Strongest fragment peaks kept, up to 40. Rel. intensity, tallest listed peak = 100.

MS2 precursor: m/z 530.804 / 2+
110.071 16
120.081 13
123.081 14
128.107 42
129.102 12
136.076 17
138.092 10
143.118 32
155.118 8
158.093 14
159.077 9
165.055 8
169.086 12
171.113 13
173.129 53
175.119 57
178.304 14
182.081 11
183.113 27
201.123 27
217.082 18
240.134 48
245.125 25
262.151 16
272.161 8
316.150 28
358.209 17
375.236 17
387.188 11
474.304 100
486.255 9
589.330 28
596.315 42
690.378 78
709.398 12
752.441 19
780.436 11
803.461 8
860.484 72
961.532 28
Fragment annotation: 175.119 is y1, 262.151 is y2, 375.236 is y3, 474.304 is y4, 589.330 is y5, 690.378 is y6, 803.461 is y7, 860.484 is y8, 961.532 is y9, 201.123 is b2, 158.093 is y1-NH3, 245.125 is y2-NH3, 358.209 is y3-NH3, 183.113 is b2-H2O, 240.134 is b3-H2O, 173.129 is a2, 143.118 is internal-GI-CO, 159.077 is internal-TG, 171.113 is internal-GI, 217.082 is internal-TD, 272.161 is internal-TGI, 316.150 is internal-TDV, 387.188 is internal-GITD
Likeliest peptide: VTGITDVLSR (prob. 99%)
Mods: none; Theoretical neutral mass: 1059.5924 Da; Residues the ladder does not order: none

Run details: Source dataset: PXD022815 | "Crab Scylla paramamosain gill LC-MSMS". This sample is of Scylla paramamosain origin. Digest: trypsin. MS instrument: Orbitrap Fusion Lumos | fragmentation: HCD.